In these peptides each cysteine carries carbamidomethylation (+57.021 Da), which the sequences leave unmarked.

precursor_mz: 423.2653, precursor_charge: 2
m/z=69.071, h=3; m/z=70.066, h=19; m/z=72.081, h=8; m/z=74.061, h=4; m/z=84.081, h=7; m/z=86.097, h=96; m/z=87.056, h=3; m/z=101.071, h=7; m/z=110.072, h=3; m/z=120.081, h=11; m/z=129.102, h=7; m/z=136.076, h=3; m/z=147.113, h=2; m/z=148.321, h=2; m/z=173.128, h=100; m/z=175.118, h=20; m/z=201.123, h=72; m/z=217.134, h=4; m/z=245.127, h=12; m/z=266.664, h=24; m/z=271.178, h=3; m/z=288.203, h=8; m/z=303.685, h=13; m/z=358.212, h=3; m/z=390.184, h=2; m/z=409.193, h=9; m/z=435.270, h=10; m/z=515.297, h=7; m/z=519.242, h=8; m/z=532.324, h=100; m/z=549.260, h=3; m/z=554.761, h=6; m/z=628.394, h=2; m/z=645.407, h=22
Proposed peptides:
1. SLLPFIR (confident)
Modified residues: none | Molecular formula: C41H68N10O9 | Theoretical neutral mass: 844.5171 Da | Error: -1.2 ppm | Backbone bonds with an ion: 5 of 6 | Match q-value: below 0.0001 | From protein: NAD(P)H-dependent oxidoreductase (IGS65_008285, A0AAX1K1U3) | Precursor neutral mass: 844.516 Da | Residues the ladder does not order: S1-L2
Assigned peaks: 173.128: a2; 532.324: y4; 86.097: imm. L/I; 201.123: b2; 266.664: y4++; 645.407: y5; 175.118: y1; 70.066: imm. P; 245.127: int(PF); 120.081: imm. F; 435.270: y3; 288.203: y2; 515.297: y4-NH3; 217.134: int(PF-CO); 358.212: int(LPF); 271.178: y2-NH3

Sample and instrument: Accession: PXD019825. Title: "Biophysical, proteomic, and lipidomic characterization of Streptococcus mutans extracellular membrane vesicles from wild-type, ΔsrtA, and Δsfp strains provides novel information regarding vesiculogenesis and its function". Sampled organism(s): Streptococcus mutans serotype C. Recorded for this sample: material: cytoplasmic membrane; medium: Terleckyj defined medium; genotype: wild type. The proteins underwent trypsin digestion. Acquired on Q Exactive HF.